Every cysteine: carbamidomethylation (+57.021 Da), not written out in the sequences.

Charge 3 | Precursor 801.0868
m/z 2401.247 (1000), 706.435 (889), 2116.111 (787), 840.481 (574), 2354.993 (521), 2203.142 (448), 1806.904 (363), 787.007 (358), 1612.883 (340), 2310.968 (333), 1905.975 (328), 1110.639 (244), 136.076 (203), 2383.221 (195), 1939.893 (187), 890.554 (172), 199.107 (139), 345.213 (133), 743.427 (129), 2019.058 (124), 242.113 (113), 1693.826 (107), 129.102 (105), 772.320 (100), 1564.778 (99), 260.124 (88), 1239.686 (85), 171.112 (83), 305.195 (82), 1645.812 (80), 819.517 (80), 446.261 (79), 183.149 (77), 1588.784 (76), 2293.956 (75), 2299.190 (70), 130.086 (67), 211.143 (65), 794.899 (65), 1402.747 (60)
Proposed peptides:
1. TPSPLVLEGTIEQSSPPLSPTTK + a sodium ion in place of a proton (+21.982 Da) (site open)	toss-up
Measured neutral mass: 2400.239 Da
Annotated peaks:
m/z 2401.247 (1000) precursor, 706.435 (889) unknown, 2116.111 (787) y20, 840.481 (574) y8, 2354.993 (521) unknown, 2203.142 (448) y21, 1806.904 (363) y17, 787.007 (358) unknown, 1612.883 (340) unknown, 2310.968 (333) unknown, 1905.975 (328) y18, 1110.639 (244) unknown, 136.076 (203) unknown, 2383.221 (195) unknown, 1939.893 (187) unknown, 890.554 (172) unknown, 199.107 (139) b2, 345.213 (133) unknown, 743.427 (129) y7, 2019.058 (124) y19, 242.113 (113) unknown, 1693.826 (107) y16, 129.102 (105) y1-H2O, 772.320 (100) unknown, 1564.778 (99) y15, 260.124 (88) unknown, 1239.686 (85) unknown, 171.112 (83) a2, 305.195 (82) unknown, 1645.812 (80) unknown, 819.517 (80) unknown, 446.261 (79) y4, 183.149 (77) unknown, 1588.784 (76) unknown, 2293.956 (75) unknown, 2299.190 (70) unknown, 130.086 (67) y1-NH3, 211.143 (65) unknown, 794.899 (65) unknown, 1402.747 (60) unknown

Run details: The specimen is from Homo sapiens. Sample details: strain: Jurkat T cells with Raji B cells; material: cell lysate; extract: Strep-Tactin affinity purification of PD-1 complexes. Cleavage enzyme: trypsin. The mass spectrometer was Orbitrap Fusion Lumos. Fragment peaks have been charge-reduced to 1+ wherever their charge could be determined.